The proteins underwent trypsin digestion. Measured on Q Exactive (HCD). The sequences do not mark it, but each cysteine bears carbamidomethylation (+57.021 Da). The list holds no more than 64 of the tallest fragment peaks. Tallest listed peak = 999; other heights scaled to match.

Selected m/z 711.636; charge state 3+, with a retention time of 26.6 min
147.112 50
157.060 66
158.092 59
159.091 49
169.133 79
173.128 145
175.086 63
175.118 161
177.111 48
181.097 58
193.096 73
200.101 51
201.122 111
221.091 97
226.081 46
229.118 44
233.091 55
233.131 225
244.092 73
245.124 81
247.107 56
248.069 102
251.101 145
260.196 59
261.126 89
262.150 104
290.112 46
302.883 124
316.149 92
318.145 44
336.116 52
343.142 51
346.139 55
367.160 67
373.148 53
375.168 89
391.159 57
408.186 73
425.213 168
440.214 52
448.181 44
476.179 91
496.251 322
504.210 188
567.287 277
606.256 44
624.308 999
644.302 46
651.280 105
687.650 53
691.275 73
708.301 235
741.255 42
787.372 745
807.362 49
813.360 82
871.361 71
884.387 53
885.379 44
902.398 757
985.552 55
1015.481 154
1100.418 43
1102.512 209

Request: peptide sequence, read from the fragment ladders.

The 3+ precursor ion, m/z 711.636, has neutral mass 2131.886 Da.

The y ions, taken from the C-terminus, build up from water plus a proton (19.018):
y1 175.118: +156.100 = R
y2 262.150: +87.032 = S
y3 425.213: +163.063 = Y
y4 496.251: +71.038 = A
y5 567.287: +71.036 = A
y6 624.308: +57.021 = G
y7 787.372: +163.064 = Y
y8 902.398: +115.026 = D
y9 1015.481: +113.083 = L/I
y10 1102.512: +87.031 = S
Mass difference, last y ion to MH+: 1030.38 = a gap that this step does not resolve

Stepping through the b ions from the N-terminus, beginning from a proton (1.007):
b2 261.126: +260.119 = tentatively L/I + M(+15.99), or P + Y, order unknown
b3 375.168: +114.042 = N
b4 504.210: +129.042 = E
b5 651.280: +147.070 = F
b6 708.301: +57.021 = G
b7 871.361: +163.060 = Y

Given the precursor mass, the b ion at 871.361 and the y ion at 1102.512 break bonds that are 160.03 apart: C(+57.02)

Result: <260.119>NEFGYCSLDYGAAYSR, incomplete where a mass is shown. Mass does not tell L from I, so L stands for either.

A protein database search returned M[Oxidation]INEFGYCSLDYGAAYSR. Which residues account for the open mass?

260.119 Da is M[Oxidation]I, whose residues add up to 260.119.
The whole peptide comes to 2131.898 Da, against 2131.886 measured.

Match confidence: 0.99
Peak annotations: 158.092: y1-NH3, 173.128: SL-CO internal, 175.118: y1, 193.096: GY-CO internal, 200.101: GAA internal, 201.122: SL internal, 221.091: GY internal, 226.081: NE-H2O internal, 229.118: LD internal, 233.091: YS-H2O internal, 233.131: a2, 244.092: NE internal, 245.124: y2-NH3, 248.069: CS internal, 251.101: YS internal, 261.126: b2, 262.150: y2, 316.149: SLD internal, 336.116: DYG internal, 373.148: NEF-H2O internal, 375.168: b3, 391.159: NEF internal, 408.186: y3-NH3, 425.213: y3, 440.214: b4-CH4SO, 448.181: NEFG internal, 476.179: CSLD internal, 496.251: y4, 504.210: b4, 567.287: y5, 624.308: y6, 644.302: b6-CH4SO, 651.280: b5, 691.275: b6-NH3, 708.301: b6, 787.372: y7, 807.362: b7-CH4SO, 871.361: b7, 884.387: y8-H2O, 885.379: y8-NH3, 902.398: y8, 1015.481: y9, 1100.418: b9-H2O, 1102.512: y10